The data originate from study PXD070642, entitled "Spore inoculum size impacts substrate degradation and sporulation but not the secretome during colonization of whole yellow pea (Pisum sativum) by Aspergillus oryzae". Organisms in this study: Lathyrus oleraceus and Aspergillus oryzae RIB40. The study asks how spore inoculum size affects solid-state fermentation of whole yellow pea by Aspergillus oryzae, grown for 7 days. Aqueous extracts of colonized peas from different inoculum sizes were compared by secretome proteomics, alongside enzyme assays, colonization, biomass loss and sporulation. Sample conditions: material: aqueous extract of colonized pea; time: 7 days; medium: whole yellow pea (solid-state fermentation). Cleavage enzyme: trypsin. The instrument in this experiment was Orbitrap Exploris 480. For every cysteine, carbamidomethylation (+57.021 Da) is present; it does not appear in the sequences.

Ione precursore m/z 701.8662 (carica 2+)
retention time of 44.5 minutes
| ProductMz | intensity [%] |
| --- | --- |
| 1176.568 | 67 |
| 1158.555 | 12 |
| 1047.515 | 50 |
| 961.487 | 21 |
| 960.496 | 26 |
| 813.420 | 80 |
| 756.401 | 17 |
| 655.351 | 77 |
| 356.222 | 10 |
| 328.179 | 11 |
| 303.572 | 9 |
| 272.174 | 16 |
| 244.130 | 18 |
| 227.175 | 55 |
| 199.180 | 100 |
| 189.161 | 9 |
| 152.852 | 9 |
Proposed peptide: LIESFGTPQGTPR (0.99)
Chemical formula: C62H99N17O20 | Precursor error: -5.3 ppm | Explained intensity: 89% | Bonds covered: 7 of 12 | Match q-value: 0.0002 | Species: Aspergillus oryzae
Ions assigned: 199.180 a2 | 813.420 y8 | 655.351 y6 | 1176.568 y11 | 227.175 b2 | 1047.515 y10 | 960.496 y9 | 756.401 y7 | 272.174 y2 | 1158.555 y11-H2O | 328.179 y6 2+ | 356.222 b3